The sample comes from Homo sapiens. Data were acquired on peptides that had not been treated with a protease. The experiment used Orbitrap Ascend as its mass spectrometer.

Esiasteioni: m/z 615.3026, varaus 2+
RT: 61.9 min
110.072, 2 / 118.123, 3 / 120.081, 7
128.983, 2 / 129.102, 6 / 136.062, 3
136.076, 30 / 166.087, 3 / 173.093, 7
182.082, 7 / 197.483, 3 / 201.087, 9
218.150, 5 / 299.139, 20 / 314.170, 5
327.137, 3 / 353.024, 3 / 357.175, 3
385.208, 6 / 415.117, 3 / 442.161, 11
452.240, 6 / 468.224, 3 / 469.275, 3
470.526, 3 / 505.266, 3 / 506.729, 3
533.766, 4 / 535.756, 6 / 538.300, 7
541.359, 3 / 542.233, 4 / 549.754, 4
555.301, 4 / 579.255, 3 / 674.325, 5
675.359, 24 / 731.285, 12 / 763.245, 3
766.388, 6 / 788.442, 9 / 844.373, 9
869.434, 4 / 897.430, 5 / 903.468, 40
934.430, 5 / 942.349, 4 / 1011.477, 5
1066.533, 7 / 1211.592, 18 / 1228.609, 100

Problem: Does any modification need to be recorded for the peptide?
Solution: None.

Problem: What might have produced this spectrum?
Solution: YYDIHRSYL
Posterior probability: 99%

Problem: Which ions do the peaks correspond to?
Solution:
903.468,y7
136.076,imm Y
675.359,y5
299.139,a2
442.161,b3
788.442,y6
538.300,y4
1066.533,y8
452.240,y7^2+
549.754,b8^2+
533.766,y8^2+
468.224,b7^2+
327.137,b2
110.072,imm H

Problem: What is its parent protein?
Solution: Dedicator of cytokinesis protein 10 (DOCK10, Q96BY6), residues 1853 to 1861.

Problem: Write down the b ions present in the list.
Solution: b2, b3, b7 and b8.